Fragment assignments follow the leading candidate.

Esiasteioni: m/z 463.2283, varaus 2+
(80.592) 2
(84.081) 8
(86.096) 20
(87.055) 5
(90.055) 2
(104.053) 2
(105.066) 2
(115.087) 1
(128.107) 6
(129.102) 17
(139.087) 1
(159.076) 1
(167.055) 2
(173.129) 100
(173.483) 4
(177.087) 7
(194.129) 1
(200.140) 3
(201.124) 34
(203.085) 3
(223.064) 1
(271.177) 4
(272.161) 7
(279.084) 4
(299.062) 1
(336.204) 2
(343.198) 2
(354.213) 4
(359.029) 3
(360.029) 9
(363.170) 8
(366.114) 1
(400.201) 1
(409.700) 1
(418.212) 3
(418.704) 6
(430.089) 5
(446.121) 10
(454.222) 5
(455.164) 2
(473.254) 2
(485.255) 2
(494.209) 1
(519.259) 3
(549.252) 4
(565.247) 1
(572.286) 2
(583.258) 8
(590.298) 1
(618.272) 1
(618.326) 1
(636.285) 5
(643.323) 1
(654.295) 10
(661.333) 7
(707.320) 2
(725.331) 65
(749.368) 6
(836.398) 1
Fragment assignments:
90.055	y1+ +A
177.087	y2+ +S
455.164	y4+ +M(ox)M
583.258	y5+ +K
654.295	y6+ +A
725.331	y7+ +A
363.170	y7++
201.124	b2+ +SI
272.161	b3+ +A
343.198	b4+ +A
618.326	b6+ +KM(ox)
749.368	b7+ +M
836.398	b8+ +S
418.704	b8++
159.076	y2-H2O+
519.259	y5-CH4SO+
565.247	y5-H2O+
590.298	y6-CH4SO+
636.285	y6-H2O+
661.333	y7-CH4SO+
707.320	y7-H2O+
409.700	b8-H2O++
173.129	a2+
454.222	p-H2O++
200.140	internal AK
271.177	internal AAK
279.084	internal M(ox)M
366.114	internal M(ox)MS
418.212	internal AAKM(ox)
494.209	internal KM(ox)MS
84.081	imm K-NH3
86.096	imm L/I
104.053	imm M
Peptide matches:
  SIAAKM(ox)MSA, good, 90%
  SIAAKMM(ox)SA, speculative, 10%
Same sequence; the site is what is uncertain.
Modified residues: oxidation on M6
Calculated monoisotopic mass: 924.4409 Da
Bond coverage: 7 of 8
Neutral mass: 924.442 Da

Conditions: Organism of origin: Homo sapiens. The peptides were analyzed without enzymatic digestion. Spectra were acquired by HCD fragmentation; the instrument was Orbitrap Fusion.